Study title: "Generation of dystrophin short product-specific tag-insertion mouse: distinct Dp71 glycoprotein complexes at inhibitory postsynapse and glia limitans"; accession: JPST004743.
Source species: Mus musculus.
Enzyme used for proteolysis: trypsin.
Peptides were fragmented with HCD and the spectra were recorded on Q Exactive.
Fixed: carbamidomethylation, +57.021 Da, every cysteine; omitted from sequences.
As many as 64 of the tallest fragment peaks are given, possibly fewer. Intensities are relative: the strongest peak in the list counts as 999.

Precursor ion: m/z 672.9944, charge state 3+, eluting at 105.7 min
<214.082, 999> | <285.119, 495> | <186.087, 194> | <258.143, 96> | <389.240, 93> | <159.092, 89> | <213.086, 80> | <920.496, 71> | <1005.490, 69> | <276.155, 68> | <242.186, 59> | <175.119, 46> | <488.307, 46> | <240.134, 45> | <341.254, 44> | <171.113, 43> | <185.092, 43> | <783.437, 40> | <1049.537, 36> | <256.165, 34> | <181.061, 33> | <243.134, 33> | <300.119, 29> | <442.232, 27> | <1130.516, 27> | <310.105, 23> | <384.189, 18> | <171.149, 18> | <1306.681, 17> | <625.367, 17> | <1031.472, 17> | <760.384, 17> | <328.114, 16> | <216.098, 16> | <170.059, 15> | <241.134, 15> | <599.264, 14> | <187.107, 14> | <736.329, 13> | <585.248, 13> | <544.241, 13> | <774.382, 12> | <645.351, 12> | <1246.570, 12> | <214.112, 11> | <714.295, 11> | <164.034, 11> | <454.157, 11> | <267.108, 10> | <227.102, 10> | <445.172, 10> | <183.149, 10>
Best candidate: (fo)-GGAAVDPDSGLEHSAHVLEK (0.90)
Chemical formula: C85H133N25O32; Monoisotopic mass: 2015.9548 Da; Precursor mass error: +3.2 ppm; Explained intensity: 76%; Bonds covered: 11 of 19; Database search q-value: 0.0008; Neutral mass: 2015.961 Da; Order not fixed by the main ion series: G1-A3, D6-D8, S9-L11, S14-A15, E19-K20
Peak assignments: 214.082 -> b3, 285.119 -> b4, 186.087 -> a3, 258.143 -> y2-H2O, 389.240 -> y3, 213.086 -> int. DP, 920.496 -> y8, 276.155 -> y2, 488.307 -> y4, 171.113 -> int. AV, 185.092 -> int. DP-CO, 783.437 -> y7, 1049.537 -> y9, 243.134 -> int. LE, 300.119 -> int. PDS, 384.189 -> b5, 1306.681 -> y12, 625.367 -> y5, 328.114 -> int. DPD, 599.264 -> int. PDSGLE, 267.108 -> b4-H2O